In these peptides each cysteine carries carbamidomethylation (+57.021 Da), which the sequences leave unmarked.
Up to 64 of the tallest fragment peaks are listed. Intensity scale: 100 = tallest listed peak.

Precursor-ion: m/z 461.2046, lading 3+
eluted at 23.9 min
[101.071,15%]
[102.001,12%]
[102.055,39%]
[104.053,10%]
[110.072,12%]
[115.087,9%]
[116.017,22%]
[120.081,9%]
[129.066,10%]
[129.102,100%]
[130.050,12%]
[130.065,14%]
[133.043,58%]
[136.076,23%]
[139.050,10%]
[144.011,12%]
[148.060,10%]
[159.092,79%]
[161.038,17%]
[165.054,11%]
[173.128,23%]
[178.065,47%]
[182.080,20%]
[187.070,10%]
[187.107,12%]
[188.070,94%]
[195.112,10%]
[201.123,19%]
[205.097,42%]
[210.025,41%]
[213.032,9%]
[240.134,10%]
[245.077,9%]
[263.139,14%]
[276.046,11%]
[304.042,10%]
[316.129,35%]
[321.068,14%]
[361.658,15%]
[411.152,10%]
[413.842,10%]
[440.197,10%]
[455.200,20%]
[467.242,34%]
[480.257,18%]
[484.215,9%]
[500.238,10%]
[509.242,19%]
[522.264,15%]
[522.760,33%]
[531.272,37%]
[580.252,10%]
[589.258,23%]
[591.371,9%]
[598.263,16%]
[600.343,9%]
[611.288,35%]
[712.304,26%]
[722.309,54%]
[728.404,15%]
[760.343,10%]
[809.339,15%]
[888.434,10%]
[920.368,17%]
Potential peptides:
1. CCQSREVKEW | 99%
Mods: only the fixed ones | Elemental formula: C56H88N18O19S2 | Mass error: +0.4 ppm | Bond coverage: 6 of 9 | Precursor neutral mass: 1380.592 Da | Order taken from the database: S4-E6, K8-E9
Ions assigned:
mz,ion
101.071,Q immonium
102.055,E immonium
133.043,a1
159.092,W immonium
205.097,y1
316.129,y2-H2O
321.068,b2
411.152,b6^2
455.200,precursor-H2O^3
467.242,y7^2
522.264,y8-H2O^2
522.760,y8-NH3^2
531.272,y8^2
580.252,b9-H2O^2
589.258,b9^2
611.288,y9^2
920.368,b7

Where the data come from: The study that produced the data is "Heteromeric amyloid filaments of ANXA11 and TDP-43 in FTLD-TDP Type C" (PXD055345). Sample: Homo sapiens. Sarkosyl-insoluble filaments were extracted from cortex of individuals with FTLD-TDP Type C and analysed by chymotryptic peptide mass spectrometry. The aim was to identify the proteins that make up the filaments, including ANXA11 together with TDP-43. Runs are STAGE-tip peptide fractions from two individuals. Protease used: chymotrypsin. Fragmentation: HCD; instrument: Q Exactive Plus.